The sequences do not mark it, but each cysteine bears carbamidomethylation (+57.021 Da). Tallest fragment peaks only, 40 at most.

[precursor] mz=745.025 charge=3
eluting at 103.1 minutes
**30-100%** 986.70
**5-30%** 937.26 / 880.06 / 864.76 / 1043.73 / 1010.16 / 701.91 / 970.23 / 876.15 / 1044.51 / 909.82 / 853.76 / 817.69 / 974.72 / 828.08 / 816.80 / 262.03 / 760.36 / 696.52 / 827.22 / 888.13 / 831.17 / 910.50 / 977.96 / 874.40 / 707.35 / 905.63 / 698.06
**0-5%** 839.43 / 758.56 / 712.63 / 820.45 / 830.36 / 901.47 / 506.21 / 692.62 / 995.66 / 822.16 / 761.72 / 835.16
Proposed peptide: DQYVPEVSELEVDRVNVDQ, fairly confident
Chemical formula: C95H149N25O37; Explained intensity: 52%; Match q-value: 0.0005; Source protein: Small ribosomal subunit protein eS17A (rps1701, O42984); Species: Schizosaccharomyces pombe; Measured neutral mass: 2232.053 Da
Ions assigned: 262.03 (y2), 506.21 (b4), 701.91 (y12++), 830.36 (b14++), 864.76 (y15++), 880.06 (b15++), 901.47 (b8-NH3), 937.26 (b16++), 986.70 (b17++), 995.66 (y17++), 1043.73 (b18++)

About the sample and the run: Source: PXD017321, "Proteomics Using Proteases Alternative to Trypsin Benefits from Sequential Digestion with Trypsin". Sample: Schizosaccharomyces pombe OY26. Sample conditions: strain: oy26; material: whole cell lysate; extract: in-gel digest with AspN. Digestion was done with Asp-N. Spectra from LTQ Orbitrap Elite, fragmentation method CID. The fragment scans are low resolution (about ±0.5 m/z).